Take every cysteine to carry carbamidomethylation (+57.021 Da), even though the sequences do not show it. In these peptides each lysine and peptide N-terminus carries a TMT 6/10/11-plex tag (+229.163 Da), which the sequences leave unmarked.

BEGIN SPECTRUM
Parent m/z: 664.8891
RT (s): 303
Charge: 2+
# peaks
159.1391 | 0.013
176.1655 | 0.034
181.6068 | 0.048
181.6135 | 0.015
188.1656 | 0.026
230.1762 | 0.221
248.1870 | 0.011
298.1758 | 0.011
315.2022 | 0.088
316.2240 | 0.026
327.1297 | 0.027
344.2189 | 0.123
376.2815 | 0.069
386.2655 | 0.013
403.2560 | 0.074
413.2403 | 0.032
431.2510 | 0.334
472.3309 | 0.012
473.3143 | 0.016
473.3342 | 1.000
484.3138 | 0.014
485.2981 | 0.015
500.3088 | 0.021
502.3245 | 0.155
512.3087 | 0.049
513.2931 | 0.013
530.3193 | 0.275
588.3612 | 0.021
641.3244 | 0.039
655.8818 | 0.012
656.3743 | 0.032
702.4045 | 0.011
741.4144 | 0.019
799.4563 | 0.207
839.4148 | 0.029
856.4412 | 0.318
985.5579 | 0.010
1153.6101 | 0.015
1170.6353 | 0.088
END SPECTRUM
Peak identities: 376.28 (y1) | 473.33 (y2) | 588.36 (y3) | 702.40 (y4) | 799.46 (y5) | 985.56 (y7) | 344.22 (b1) | 431.25 (b2) | 530.32 (b3) | 741.41 (b5) | 856.44 (b6) | 413.24 (b2-18) | 512.31 (b3-18) | 513.29 (b3-17) | 839.41 (b6-17) | 316.22 (a1) | 403.26 (a2) | 502.32 (a3) | 655.88 (precursor-18^2) | 656.37 (precursor-17^2)
First choice: NSVPNDPK [0.99]
Modified residues: only the fixed ones; Matched intensity: 79%; Protein: Serine hydroxymethyltransferase (glyA, Q8XA55); Protein's organism: Escherichia coli; Observed mass: 1327.764 Da; Order taken from the database: none

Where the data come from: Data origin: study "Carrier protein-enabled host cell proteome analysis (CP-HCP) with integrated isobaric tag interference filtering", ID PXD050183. Source species: Escherichia coli. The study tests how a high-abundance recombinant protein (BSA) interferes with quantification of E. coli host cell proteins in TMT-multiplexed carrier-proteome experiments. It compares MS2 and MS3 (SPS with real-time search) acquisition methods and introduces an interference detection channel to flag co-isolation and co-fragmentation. Experimental condition: strain: DH5-alpha; material: cell lysate digest; medium: LB broth. Protein digestion was performed with trypsin. Spectra were acquired by HCD fragmentation; the instrument was Orbitrap Fusion.